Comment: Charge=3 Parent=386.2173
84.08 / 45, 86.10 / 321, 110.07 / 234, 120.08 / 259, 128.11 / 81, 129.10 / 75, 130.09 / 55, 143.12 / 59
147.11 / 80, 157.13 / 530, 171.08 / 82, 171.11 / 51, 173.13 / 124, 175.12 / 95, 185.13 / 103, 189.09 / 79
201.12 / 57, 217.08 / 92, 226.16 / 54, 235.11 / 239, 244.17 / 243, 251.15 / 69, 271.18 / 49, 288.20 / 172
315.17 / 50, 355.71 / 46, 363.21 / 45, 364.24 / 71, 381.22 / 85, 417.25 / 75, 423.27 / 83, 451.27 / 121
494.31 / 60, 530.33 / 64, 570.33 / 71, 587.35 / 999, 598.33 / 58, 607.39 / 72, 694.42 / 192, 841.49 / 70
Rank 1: VTDFSLLHPK
Confidence in the match: almost certain
PTMs: none
Formula: C54H85N13O15
Precursor mass error: +1.1 ppm
Explained intensity: 42%
Bonds covered: 8 of 9
Order not shown by the fragments: V1-T2
Marked peaks:
imm K-NH3 84.08
imm L/I 86.10
imm H 110.07
imm F 120.08
y1-H2O+ 129.10
y1-NH3+ 130.09
y1+ 147.11
a2+ 173.13
b2+ 201.12
y2-H2O+ 226.16
y2+ 244.17
y3-H2O+ 363.21
int. LLH 364.24
y3+ 381.22
int. SLLH 451.27
y4+ 494.31
y5+ 607.39
y6+ 694.42
y7+ 841.49

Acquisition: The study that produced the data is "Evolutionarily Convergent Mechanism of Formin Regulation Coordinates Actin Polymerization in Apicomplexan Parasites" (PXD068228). The material is from Toxoplasma gondii ME49. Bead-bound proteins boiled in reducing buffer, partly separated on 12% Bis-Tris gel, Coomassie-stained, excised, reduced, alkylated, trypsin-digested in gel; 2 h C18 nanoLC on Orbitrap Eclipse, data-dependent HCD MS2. Sample conditions: strain: ME49; extract: in-gel tryptic digest. The digest was prepared with trypsin. The spectra were recorded on Orbitrap Eclipse.